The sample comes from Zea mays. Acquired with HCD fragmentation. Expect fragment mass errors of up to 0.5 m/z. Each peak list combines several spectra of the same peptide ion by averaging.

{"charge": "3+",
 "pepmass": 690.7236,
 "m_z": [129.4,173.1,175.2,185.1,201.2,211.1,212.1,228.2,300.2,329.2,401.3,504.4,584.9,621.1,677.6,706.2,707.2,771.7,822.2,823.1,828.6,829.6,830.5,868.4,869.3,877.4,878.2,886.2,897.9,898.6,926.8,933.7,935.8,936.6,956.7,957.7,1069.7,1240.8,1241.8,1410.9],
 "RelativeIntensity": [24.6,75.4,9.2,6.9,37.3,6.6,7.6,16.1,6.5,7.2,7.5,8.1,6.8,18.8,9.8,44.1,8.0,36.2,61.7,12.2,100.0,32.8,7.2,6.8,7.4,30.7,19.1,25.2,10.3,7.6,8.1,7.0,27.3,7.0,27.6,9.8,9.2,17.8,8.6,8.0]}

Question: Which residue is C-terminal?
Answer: Arginine, written R.

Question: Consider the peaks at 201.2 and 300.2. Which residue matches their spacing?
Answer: Delta = 99.0; match: valine (V) (residue mass 99.1).

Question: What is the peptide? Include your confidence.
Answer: {"SIVQTMGLGNLKPNIVVMR": "99%"}

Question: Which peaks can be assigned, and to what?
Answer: 173.1 [a2], 175.2 [y1], 201.2 [b2], 300.2 [b3], 504.4 [y4], 621.1 [y11²⁺], 677.6 [y12²⁺], 706.2 [y13²⁺], 771.7 [y14²⁺], 822.2 [y15²⁺], 828.6 [y7], 829.6 [y7+i], 886.2 [y16²⁺], 926.8 [y17-H2O²⁺], 935.8 [y17²⁺], 956.7 [y8], 957.7 [y8+i], 1069.7 [y9], 1240.8 [y11], 1241.8 [y11+i], 1410.9 [y13]